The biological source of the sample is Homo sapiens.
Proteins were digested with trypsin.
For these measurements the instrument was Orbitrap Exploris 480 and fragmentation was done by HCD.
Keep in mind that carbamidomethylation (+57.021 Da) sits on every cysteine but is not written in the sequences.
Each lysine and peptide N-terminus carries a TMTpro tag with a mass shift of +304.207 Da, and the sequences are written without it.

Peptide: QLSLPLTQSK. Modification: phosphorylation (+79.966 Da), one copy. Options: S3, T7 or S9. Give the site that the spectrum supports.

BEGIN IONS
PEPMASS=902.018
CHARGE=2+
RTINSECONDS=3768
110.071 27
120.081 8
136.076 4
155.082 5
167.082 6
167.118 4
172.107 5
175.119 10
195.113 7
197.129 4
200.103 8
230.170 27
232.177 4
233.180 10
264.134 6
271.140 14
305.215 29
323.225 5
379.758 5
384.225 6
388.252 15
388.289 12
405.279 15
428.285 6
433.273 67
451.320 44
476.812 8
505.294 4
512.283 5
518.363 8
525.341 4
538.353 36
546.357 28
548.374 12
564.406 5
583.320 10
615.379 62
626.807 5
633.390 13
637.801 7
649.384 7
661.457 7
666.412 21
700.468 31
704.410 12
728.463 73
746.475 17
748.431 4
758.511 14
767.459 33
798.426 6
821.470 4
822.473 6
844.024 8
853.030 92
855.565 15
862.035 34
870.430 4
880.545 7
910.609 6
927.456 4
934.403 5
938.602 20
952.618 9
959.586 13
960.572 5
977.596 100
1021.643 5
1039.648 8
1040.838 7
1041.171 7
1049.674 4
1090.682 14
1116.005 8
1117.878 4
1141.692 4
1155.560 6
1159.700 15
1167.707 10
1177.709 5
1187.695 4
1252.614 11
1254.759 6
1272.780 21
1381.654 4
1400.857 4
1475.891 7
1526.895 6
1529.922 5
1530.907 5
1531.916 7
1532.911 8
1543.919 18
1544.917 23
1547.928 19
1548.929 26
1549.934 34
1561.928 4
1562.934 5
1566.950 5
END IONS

The site turns out to be S3: QLS[Phospho]LPLTQSK. When tested against y4 at 767.459, y6 at 977.596 and y7 at 1090.682, the placement at S3 holds and the placement at T7 does not. y2 at 538.353, y4 at 767.459 and y6 at 977.596 can be explained by S3 but not by S9.

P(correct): 99%
Peak annotations:
305.215	whole tag
405.279	a1
433.273	b1
451.320	y1
518.363	a2
538.353	y2
546.357	b2
615.379	b3-H3PO4
649.384	y3-NH3
666.412	y3
728.463	b4-H3PO4
767.459	y4
853.030	prec-H3PO4++
880.545	y5
938.602	b6-H3PO4
959.586	y6-H2O
960.572	y6-NH3
977.596	y6
1039.648	b7-H3PO4
1090.682	y7
1159.700	y8-H3PO4
1167.707	b8-H3PO4
1272.780	y9-H3PO4